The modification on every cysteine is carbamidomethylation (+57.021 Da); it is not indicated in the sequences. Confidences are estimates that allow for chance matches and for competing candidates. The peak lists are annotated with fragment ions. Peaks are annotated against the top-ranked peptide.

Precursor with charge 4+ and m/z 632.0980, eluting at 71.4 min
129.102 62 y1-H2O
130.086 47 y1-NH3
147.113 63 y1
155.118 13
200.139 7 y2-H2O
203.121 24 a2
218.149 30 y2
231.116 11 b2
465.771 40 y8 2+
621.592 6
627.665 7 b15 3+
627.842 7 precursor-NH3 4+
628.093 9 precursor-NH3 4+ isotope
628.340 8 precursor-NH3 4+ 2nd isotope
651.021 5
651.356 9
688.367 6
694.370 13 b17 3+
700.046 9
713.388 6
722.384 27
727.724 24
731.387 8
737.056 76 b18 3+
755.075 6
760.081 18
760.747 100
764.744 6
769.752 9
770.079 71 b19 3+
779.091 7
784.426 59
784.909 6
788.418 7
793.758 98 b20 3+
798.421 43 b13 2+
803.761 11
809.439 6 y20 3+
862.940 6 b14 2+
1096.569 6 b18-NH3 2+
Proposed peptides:
  VMIYRFVTRNSVEERVTQVAK - 90%
Elemental formula: C111H185N33O32S | Matched intensity: 65% | Cleavages seen: 9 of 20 | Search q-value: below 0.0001 | Protein: Chromodomain-helicase-DNA-binding protein Mi-2 homolog isoform X1 (LOC113504594, A0A7E5WPT3) | Organism: Trichoplusia ni | Measured neutral mass: 2524.363 Da

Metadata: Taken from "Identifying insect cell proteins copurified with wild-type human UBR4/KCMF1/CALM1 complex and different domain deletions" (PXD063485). The sample analysed here came from Trichoplusia ni. The peptides result from digestion with trypsin. The peptide ions were fragmented by HCD; the mass spectrometer was Orbitrap Exploris 480.